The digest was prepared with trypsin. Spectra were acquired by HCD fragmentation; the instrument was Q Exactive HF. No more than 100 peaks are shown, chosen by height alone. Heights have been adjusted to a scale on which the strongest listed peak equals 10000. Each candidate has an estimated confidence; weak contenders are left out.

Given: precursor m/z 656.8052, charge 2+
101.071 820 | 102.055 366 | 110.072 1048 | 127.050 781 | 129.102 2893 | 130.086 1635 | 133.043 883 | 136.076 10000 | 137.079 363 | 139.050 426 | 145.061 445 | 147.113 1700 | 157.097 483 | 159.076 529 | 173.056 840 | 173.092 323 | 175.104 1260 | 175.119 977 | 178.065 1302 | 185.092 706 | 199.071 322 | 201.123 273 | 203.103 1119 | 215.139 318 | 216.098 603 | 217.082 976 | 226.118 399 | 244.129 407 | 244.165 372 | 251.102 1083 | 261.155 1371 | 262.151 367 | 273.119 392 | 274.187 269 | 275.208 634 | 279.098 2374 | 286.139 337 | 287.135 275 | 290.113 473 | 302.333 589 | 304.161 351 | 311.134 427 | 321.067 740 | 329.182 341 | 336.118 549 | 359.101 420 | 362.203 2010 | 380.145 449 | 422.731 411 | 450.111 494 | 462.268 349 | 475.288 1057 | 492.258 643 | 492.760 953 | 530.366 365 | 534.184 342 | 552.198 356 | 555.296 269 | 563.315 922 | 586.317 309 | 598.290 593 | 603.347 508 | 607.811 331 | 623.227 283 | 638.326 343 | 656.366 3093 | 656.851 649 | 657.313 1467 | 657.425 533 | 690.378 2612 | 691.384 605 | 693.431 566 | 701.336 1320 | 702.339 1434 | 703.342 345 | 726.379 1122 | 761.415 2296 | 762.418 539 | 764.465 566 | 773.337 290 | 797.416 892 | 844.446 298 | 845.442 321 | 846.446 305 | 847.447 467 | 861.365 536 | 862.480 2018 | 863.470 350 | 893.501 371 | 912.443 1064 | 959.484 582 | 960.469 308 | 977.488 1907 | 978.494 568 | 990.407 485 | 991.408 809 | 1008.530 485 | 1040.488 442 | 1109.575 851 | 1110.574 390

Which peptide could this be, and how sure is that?
GDYDTASQLTNK 0.99

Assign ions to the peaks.
101.071 immonium Q, 129.102 y1-H2O, 130.086 y1-NH3, 136.076 immonium Y, 137.079 immonium Y 13C, 145.061 a2, 147.113 y1, 159.076 int AS, 173.056 b2, 173.092 int TA, 199.071 int DT-H2O, 215.139 int LT, 216.098 int SQ, 217.082 int DT, 244.129 y2-NH3, 251.102 int DY-CO, 261.155 y2, 279.098 int DY, 287.135 int ASQ, 329.182 int SQL, 336.118 b3, 362.203 y3, 380.145 int YDT, 422.731 y8-H2O^2, 475.288 y4, 534.184 b5-H2O, 552.198 b5, 586.317 y5-NH3, 603.347 y5, 623.227 b6, 690.378 y6, 691.384 y6 13C, 761.415 y7, 762.418 y7 13C, 844.446 y8-H2O, 845.442 y8-NH3, 846.446 y8-NH3 13C, 959.484 y9-H2O, 960.469 y9-NH3, 977.488 y9, 978.494 y9 13C

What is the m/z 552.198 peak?
What appears at m/z 552.198 is b5, namely the first 5 residues (GDYDT), charge 1+.